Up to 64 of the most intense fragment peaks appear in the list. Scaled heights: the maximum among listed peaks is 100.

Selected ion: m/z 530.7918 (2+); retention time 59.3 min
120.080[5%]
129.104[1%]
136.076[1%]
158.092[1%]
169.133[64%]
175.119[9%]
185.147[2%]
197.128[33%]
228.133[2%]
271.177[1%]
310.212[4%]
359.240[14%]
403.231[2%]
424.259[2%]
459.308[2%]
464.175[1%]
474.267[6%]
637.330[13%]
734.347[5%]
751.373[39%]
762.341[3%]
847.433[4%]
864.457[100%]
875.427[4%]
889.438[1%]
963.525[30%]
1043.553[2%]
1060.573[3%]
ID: PVLNYDALR (firm)
Calculated monoisotopic mass: 1059.5713 Da
Mass error: -2.1 ppm
Explained intensity: 94%
Bonds covered: 7 of 8
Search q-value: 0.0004
Observed mass: 1059.569 Da
Cleavage: one end was not made by the enzyme
Fragment annotation: 175.119 is y1 | 359.240 is y3 | 474.267 is y4 | 637.330 is y5 | 751.373 is y6 | 864.457 is y7 | 963.525 is y8 | 197.128 is b2 | 310.212 is b3 | 424.259 is b4 | 158.092 is y1-NH3 | 271.177 is y2-NH3 | 734.347 is y6-NH3 | 847.433 is y7-NH3 | 169.133 is a2 | 1060.573 is p | 228.133 is internal LN | 464.175 is internal NYDA | 136.076 is imm. Y

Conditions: The proteins underwent trypsin digestion.